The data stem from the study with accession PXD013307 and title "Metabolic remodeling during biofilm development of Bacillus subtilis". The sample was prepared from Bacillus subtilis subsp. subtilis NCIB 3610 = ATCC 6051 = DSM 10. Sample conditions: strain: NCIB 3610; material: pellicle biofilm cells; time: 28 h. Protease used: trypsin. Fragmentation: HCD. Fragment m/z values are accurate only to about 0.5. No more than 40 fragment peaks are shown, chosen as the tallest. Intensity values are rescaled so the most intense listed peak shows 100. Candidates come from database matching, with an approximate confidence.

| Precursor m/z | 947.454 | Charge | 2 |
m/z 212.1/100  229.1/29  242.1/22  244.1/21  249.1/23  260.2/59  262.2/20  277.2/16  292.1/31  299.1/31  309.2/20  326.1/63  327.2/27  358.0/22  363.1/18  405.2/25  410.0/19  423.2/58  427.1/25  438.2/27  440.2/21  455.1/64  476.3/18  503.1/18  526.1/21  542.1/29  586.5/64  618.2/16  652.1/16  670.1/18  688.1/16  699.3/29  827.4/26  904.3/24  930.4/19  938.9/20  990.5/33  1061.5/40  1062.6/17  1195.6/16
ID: PNNESQYAYQLYYIK, 0.99
PTMs: none | Calculated monoisotopic mass: 1892.8945 Da | Intensity explained: 66% | Bonds covered: 12 of 14 | Protein match: Oligopeptide-binding protein OppA (oppA, P24141) | Species: Bacillus subtilis | Precursor neutral mass: 1892.893 Da | Termini: one end was not made by the enzyme | Residues the ladder does not order: P1-N2, I14-K15
Fragment assignments: 260.2 y2, 423.2 y3, 586.5 y4, 699.3 y5, 827.4 y6, 990.5 y7, 1061.5 y8, 212.1 b2, 326.1 b3, 455.1 b4, 542.1 b5, 670.1 b6, 904.3 b8, 1195.6 b10, 242.1 y2-H2O, 405.2 y3-H2O, 309.2 b3-NH3, 438.2 b4-NH3, 652.1 b6-H2O, 427.1 a4, 1062.6 y8 iso1